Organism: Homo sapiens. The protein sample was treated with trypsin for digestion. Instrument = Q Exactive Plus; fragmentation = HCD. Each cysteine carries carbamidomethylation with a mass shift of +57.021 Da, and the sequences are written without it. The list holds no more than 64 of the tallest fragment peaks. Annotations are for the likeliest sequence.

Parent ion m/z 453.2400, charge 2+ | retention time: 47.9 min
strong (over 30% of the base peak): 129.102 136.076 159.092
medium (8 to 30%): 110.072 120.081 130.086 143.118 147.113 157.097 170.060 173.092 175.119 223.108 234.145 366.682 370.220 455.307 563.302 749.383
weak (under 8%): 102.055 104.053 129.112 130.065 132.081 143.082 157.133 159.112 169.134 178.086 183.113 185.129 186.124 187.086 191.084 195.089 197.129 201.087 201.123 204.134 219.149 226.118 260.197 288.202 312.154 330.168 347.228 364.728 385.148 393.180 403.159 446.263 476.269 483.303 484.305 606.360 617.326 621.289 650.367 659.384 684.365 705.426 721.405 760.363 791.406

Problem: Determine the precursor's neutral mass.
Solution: (m/z − 1.00728) × 2 = 904.465 Da.

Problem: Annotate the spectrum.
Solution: immonium E at 102.055; a_2 at 129.102; y_1-NH3 at 130.086; y_1 at 147.113; b_2 at 157.097; immonium W at 159.092; int LS-H2O at 183.113; int LS at 201.123; y_2 at 234.145; int SEL-H2O at 312.154; int SEL at 330.168; y_3 at 347.228; y_6-NH3^2 at 366.682; int WSE-H2O at 385.148; int WSE at 403.159; y_4 at 476.269; y_5 at 563.302; y_6 at 749.383

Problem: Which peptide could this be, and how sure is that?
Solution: GVWSELSK (near certain, 99%)

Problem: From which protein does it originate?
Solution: Cytoplasmic dynein 1 heavy chain 1 (DYNC1H1, Q14204), residues 1331 to 1338.

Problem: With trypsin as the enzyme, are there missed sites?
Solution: The peptide contains none.